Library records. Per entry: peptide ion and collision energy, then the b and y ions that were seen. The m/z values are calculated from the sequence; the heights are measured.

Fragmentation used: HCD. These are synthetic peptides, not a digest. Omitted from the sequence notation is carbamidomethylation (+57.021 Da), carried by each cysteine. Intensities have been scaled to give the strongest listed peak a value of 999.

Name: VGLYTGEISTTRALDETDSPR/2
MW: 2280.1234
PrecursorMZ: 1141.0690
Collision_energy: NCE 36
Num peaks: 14
157.097 54 b2
175.119 262 y1
270.181 110 b3
272.172 181 y2
359.204 999 y3
474.231 71 y4
575.278 131 y5
704.321 551 y6
781.394 73 y14++
819.348 69 y7
874.427 47 y16++
1003.469 100 y9
1577.817 235 b15
1922.934 180 b18

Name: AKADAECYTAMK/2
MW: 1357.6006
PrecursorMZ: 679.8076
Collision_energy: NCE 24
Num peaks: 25
147.113 129 y1
200.139 540 b2
271.176 126 b3
278.153 109 y2
349.190 80 y3
386.203 175 b4
450.238 62 y4
457.241 61 b5
505.716 8 b9++
541.235 12 b10++
580.242 9 y10++
586.283 66 b6
606.755 12 b11++
613.301 41 y5
644.289 282 y11++
746.314 24 b7
773.332 154 y6
902.375 187 y7
909.377 36 b8
973.412 251 y8
1010.425 57 b9
1081.462 118 b10
1088.439 334 y9
1159.476 999 y10
1212.502 121 b11

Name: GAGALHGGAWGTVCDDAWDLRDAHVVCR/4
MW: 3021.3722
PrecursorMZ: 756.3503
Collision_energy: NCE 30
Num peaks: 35
129.066 48 b2
175.119 95 y1
186.087 37 b3
257.124 51 b4
335.150 17 y2
335.676 12 y5++
371.195 36 y6++
434.218 79 y3
439.717 16 b10++
468.228 20 b11++
476.238 16 y11+++
506.759 18 y8++
507.267 96 b6
533.286 102 y4
563.301 664 y9++
564.289 74 b7
620.814 78 y10++
621.310 86 b8
629.946 38 y15+++
670.345 45 y5
692.347 178 b9
713.854 112 y11++
741.382 176 y6
749.373 491 y12++
806.886 319 y13++
856.409 93 y7
864.400 443 y14++
878.427 125 b10
935.448 176 b11
944.415 999 y15++
993.949 227 y16++
1036.496 130 b12
1044.473 64 y17++
1072.984 149 y18++
1135.564 46 b13

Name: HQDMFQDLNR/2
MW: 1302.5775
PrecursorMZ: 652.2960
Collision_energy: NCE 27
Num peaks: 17
175.119 149 y1
266.125 587 b2
289.162 43 y2
381.152 121 b3
402.246 282 y3
512.192 112 b4
517.273 114 y4
583.767 172 y9++
645.331 104 y5
659.261 91 b5
792.400 198 y6
902.346 183 b7
923.440 270 y7
1015.430 51 b8
1038.467 999 y8
1129.473 51 b9
1166.526 605 y9

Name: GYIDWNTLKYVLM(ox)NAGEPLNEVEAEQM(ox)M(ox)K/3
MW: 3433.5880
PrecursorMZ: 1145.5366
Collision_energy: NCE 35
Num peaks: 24
147.113 221 y1
221.092 999 b2
221.095 999 y3++
294.148 421 y2
334.176 397 b3
441.184 426 y3
449.203 431 b4
569.242 455 y4
635.282 533 b5
698.285 531 y5
725.831 409 y12++
749.325 270 b6
769.322 748 y6
807.405 187 b13++
850.373 263 b7
898.365 812 y7
997.433 484 y8
1091.552 162 b9
1126.475 167 y9
1240.518 346 y10
1254.615 634 b10
1353.684 466 b11
1450.655 707 y12
1466.768 210 b12

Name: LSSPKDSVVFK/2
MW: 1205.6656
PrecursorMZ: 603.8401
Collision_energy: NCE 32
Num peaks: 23
147.113 515 y1
201.123 174 b2
288.155 14 b3
294.181 833 y2
385.208 12 b4
393.250 138 y3
407.719 19 b8++
411.740 104 y7++
460.266 999 y8++
492.318 33 y4
503.782 809 y9++
547.298 426 y10++
579.350 150 y5
628.330 71 b6
694.377 285 y6
715.362 59 b7
814.430 279 b8
822.472 187 y7
913.499 274 b9
919.525 606 y8
1006.557 220 y9
1060.567 60 b10
1093.589 132 y10

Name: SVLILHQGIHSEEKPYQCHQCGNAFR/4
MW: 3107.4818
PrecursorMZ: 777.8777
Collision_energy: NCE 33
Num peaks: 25
175.119 235 y1
187.108 890 b2
300.192 999 b3
413.276 267 b4
495.222 121 y8++
526.360 72 b5
564.289 100 y5
663.419 80 b6
716.643 113 y17+++
724.320 272 y6
769.325 818 y12++
773.344 151 y19+++
816.031 187 y20+++
833.372 142 y13++
852.378 371 y7
861.717 447 y21+++
899.412 652 y22+++
937.106 154 y23+++
962.415 140 y15++
974.801 466 y24+++
989.437 229 y8
1005.931 300 y16++
1074.460 270 y17++
1159.513 353 y19++
1537.642 158 y12

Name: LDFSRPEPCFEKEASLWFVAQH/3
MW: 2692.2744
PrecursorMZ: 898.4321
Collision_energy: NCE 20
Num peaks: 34
156.077 999 y1
229.118 37 b2
284.135 212 y2
355.172 462 y3
454.241 182 y4
601.309 321 y5
619.320 226 b5
625.287 43 b10++
658.343 155 y11++
689.808 57 b11++
722.865 36 y12++
753.856 133 b12++
787.389 434 y6
796.399 47 y13++
818.377 356 b13++
845.415 333 b7
853.896 336 b14++
897.412 174 b15++
924.941 184 y15++
942.468 25 b8
953.954 378 b16++
987.505 244 y8
1037.988 74 y17++
1046.994 220 b17++
1058.542 192 y9
1102.499 63 b9
1120.528 166 b18++
1170.062 270 b19++
1187.584 177 y10
1205.580 180 b20++
1249.567 81 b10
1269.610 353 b21++
1315.679 39 y11
1378.610 146 b11